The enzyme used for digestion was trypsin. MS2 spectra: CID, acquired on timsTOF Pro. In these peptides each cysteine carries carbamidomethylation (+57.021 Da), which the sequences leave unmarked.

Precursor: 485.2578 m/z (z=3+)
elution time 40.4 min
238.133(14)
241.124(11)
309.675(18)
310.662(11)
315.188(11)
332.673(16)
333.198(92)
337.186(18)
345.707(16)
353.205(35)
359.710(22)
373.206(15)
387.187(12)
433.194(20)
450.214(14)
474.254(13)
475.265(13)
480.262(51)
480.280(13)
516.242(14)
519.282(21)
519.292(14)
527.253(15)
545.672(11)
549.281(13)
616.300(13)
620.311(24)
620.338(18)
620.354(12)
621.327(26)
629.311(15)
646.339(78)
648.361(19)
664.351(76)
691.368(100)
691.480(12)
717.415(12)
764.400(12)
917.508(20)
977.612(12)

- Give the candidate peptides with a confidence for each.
  TLHQPSVATWWK
Assignment confidence: 0.99

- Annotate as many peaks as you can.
  310.662 -> y4++, 315.188 -> y2-H2O, 332.673 -> b6++, 333.198 -> y2, 337.186 -> y5-H2O++, 373.206 -> b7-H2O++, 450.214 -> internal HQPS, 480.262 -> b4, 519.282 -> y3, 620.311 -> y4, 646.339 -> b6-H2O, 664.351 -> b6, 691.368 -> y5, 917.508 -> b9-H2O

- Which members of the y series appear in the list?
  y2, y3, y4 and y5.

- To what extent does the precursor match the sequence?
  The calculated m/z equals 485.2577; accordingly, the error equals +0.1 ppm.

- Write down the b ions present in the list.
  b4 and b6.